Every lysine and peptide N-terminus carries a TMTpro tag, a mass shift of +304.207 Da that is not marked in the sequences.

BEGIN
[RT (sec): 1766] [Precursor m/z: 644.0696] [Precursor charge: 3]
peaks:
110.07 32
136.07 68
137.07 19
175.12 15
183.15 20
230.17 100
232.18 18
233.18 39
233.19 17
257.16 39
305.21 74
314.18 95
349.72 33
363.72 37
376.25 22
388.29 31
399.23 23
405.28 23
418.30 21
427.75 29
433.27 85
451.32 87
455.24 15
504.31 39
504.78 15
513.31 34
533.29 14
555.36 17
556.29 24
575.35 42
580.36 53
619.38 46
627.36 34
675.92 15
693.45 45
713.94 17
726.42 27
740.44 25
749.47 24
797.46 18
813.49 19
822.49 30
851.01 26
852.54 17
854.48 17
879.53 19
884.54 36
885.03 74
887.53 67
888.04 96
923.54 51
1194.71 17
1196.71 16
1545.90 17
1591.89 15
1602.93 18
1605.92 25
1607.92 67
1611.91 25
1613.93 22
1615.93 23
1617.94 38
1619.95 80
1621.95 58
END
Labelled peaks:
tag ion	305.21
a1	405.28
b1	433.27
y1	451.32
b2	504.31
b3	575.35
y2	580.36
b6 2+	619.38
b7 2+	675.92
y3	693.45
y7 2+	713.94
b8 2+	740.44
y8 2+	749.47
y4	822.49
y5	923.54
Assignment: QAAKTEIEK
How sure: near certain, 99%
Elemental formula: C67[13C]21H151N15[15N]6O25 | Calculated mass: 1929.1717 Da | Bond coverage: 8 of 8 | Source protein: Proteasome subunit alpha type-3 (Psma3, O70435) | Protein positions: 171-179 | Residues the ladder does not order: none

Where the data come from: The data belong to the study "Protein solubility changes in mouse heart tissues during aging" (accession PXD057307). This one is from Mus musculus. Recorded for this sample: material: heart tissue; fraction: 40. Digestion: trypsin. Acquisition details: instrument Q Exactive HF, fragmentation HCD.